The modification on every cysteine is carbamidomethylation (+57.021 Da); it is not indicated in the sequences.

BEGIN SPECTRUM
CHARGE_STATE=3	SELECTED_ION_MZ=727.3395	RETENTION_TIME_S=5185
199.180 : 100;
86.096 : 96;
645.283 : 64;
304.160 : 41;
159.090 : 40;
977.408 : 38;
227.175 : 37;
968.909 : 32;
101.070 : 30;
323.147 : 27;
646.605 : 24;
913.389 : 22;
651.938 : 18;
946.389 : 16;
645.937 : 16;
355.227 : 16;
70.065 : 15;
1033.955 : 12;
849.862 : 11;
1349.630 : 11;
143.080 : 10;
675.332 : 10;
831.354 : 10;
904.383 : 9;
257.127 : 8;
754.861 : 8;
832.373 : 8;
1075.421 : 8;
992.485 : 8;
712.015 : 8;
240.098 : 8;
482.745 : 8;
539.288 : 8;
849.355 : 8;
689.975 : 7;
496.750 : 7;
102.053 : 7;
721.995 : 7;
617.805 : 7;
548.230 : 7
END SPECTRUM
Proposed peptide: IIQQCVDLLEDWPEDER with a sodium ion in place of a proton (+21.982 Da) (unlocalised)
Chance of being right: 0.90
Alternative assignments: -
Protein: NADH dehydrogenase, subunit CD (Ubiquinone) (nuoCD, I3R386)
Position in protein: 456-472
Protein's organism: Haloferax mediterranei
Fragment assignments:
70.065,imm(P)
86.096,imm(L/I)
101.070,imm(Q)
159.090,imm(W)
199.180,a2
227.175,b2
304.160,y2
323.147,y5++
548.230,y4
645.283,y5
831.354,y6
849.355,y13++
849.862,y13++ isotope
904.383,y14-H2O++
913.389,y14++
946.389,y7
968.909,y15-NH3++
977.408,y15++
992.485,b8
1033.955,y16++
1075.421,y8
1349.630,b11

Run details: Sample source (organism): Haloferax mediterranei ATCC 33500. Recorded for this sample: strain: R-4 (ATCC 33500); material: membrane fraction (detergent micelles); genotype: wild type; treatment: anaerobic with 50 mM nitrate (denitrifying); time: 6 days anaerobic incubation; medium: 20% salt water with 0.5% yeast extract; extract: Triton X-100 solubilised membrane proteins; method: reversed-phase peptide LC, positive ESI QTOF, Auto MS/MS. Proteolysis: trypsin. Fragmentation | CID.